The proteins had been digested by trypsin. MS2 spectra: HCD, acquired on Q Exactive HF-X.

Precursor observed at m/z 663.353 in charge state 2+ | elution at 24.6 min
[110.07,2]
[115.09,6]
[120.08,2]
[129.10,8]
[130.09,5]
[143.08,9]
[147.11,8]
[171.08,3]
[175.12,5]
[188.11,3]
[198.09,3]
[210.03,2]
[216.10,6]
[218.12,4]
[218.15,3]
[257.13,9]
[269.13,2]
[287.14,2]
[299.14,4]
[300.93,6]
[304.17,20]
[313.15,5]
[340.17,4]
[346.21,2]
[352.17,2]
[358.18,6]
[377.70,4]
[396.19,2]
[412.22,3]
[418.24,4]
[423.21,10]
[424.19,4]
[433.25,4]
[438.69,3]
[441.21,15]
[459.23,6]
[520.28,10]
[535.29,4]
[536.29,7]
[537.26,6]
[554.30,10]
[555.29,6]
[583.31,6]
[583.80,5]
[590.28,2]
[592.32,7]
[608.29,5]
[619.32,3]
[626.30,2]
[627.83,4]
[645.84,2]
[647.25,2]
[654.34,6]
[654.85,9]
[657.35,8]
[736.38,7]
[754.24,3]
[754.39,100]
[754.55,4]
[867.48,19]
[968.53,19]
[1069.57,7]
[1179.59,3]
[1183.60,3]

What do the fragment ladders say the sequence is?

Given a precursor m/z of 663.353 and a charge of 2+, the neutral mass equals 1324.691 Da.

y-ion ladder, read starting at the C-terminus, from H2O plus a proton (19.018):
y1 147.11: +128.09 = K
y2 218.15: +71.04 = A
y 346.21: +128.06 = perhaps Q, or A + G (order unknown)
y 433.25: +87.04 = S
y 520.28: +87.03 = S
y 657.35: +137.07 = H
y 754.39: +97.04 = P
y 867.48: +113.09 = L/I
y 968.53: +101.05 = T
y 1069.57: +101.04 = T
Interval from the last y ion to the full peptide (MH+): 256.13 = maybe Q + Q

For the b series, read from the N-terminus and start from a proton (1.007):
b2 143.08: +142.07 = maybe A + A
b3 257.13: +114.05 = N
b4 358.18: +101.05 = T
b5 459.23: +101.05 = T
b 1179.59: +720.36 = a gap, not read here
How far from the last b ion to MH+ minus water? 128.10 = K

Partial sequence: <142.07>NTTLPHSS<128.06>AK. I and L are not distinguished.

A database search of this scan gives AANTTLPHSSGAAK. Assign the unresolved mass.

AA accounts for the 142.07 gap (calc. 142.074).
GA accounts for the 128.06 gap (calc. 128.059).
The peptide's calculated mass is 1324.674 Da.

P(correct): 0.99
Labelled peaks: y8+ = 754.39, y10+ = 968.53, y9+ = 867.48, b5-H2O+ = 441.21, y6+ = 520.28, b6-H2O+ = 554.30, b2+ = 143.08, prec-NH3++ = 654.85, b3+ = 257.13, y7+ = 657.35, y1-H2O+ = 129.10, y1+ = 147.11, y11+ = 1069.57, y8-H2O+ = 736.38, y12++ = 592.32, b4+ = 358.18, b5+ = 459.23, prec-H2O++ = 654.34, a2+ = 115.09, y12-H2O++ = 583.31, internal-NT = 216.10, y12-NH3++ = 583.80, y1-NH3+ = 130.09, y11++ = 535.29, y8++ = 377.70, y5+ = 433.25, b4-H2O+ = 340.17, y13++ = 627.83, y2+ = 218.15, internal-NT-CO = 188.11, internal-NT-H2O = 198.09, y13-NH3++ = 619.32, b13+ = 1179.59, internal-ANT = 287.14, immonium H = 110.07, y4+ = 346.21, internal-ANT-H2O = 269.13